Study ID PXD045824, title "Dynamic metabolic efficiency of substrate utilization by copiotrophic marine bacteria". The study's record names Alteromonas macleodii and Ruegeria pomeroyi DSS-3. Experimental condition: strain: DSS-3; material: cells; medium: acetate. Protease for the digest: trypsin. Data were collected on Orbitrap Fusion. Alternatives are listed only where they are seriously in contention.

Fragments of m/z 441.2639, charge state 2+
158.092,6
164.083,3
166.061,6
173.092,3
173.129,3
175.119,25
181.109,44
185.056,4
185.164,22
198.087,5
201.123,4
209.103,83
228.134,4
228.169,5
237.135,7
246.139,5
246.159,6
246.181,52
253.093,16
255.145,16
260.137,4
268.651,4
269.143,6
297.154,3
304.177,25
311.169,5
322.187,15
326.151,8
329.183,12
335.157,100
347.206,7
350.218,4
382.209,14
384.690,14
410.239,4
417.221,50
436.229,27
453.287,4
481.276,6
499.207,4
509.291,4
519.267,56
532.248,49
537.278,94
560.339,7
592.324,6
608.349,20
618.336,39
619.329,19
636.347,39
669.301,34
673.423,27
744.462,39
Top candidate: HALNTVVK (99%)
Elemental formula: C39H68N12O11 | Intensity explained: 57% | Bond coverage: 6 of 7 | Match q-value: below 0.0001 | Organism: Ruegeria pomeroyi
Fragment assignments:
ion	m/z
y2	246.181
y5	560.339
y6	673.423
y7	744.462
b2	209.103
b3	322.187
b4	436.229
b5	537.278
b5++	269.143
b6	636.347
y2-H2O	228.169
b3-H2O	304.177
b5-H2O	519.267
b5-H2O++	260.137
b6-H2O	618.336
a2	181.109
a6	608.349
TV-CO internal	173.129
TV internal	201.123
LN internal	228.134
LNT-H2O internal	311.169
LNT internal	329.183